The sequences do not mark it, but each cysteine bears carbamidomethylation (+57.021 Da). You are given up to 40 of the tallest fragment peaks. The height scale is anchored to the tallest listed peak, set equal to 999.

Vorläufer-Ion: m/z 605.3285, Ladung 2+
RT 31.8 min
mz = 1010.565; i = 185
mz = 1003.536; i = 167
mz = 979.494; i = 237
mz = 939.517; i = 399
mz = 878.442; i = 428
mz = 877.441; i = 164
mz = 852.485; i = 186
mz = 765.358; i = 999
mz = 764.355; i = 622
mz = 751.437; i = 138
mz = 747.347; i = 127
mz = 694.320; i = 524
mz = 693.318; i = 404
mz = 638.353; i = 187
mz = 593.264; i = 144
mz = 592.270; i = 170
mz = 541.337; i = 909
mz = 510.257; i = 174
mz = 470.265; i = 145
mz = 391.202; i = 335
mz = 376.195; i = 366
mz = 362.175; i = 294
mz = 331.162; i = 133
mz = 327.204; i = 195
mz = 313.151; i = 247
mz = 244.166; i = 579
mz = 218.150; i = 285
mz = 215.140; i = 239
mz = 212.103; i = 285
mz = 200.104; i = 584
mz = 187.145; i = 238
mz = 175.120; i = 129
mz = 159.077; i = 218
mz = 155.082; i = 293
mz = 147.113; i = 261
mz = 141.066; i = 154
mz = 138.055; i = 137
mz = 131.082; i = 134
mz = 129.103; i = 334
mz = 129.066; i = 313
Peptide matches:
1) GAAASTIKYEAK (confidence 0.99)
Modified residues: none | Chemical formula: C53H88N14O18 | Mass error: +1.9 ppm | Intensity explained: 25% | Bond coverage: 9 of 11 | Measured neutral mass: 1208.642 Da
Peak annotations: 129.066 (b2), 129.103 (y1-H2O), 147.113 (y1), 200.104 (b3), 218.150 (y2), 470.265 (y8^2), 510.257 (y4), 638.353 (y5), 751.437 (y6), 852.485 (y7), 939.517 (y8)
Likely co-fragmented peptide: GTATLATTDGSGR (2+, m/z 604.30): 159.077 (b2), 175.120 (y1), 331.162 (b4), 376.195 (y4), 592.270 (y6), 693.318 (y7), 764.355 (y8), 877.441 (y9)

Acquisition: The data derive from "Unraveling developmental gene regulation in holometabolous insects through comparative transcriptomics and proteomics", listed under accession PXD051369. Material from Bombyx mori was analysed. Sample details: material: whole animal; time: pupa, day 3 post-pupation; stage: pupa. The peptides come from proteins digested with trypsin. Acquisition details: instrument Orbitrap Exploris 480, fragmentation HCD.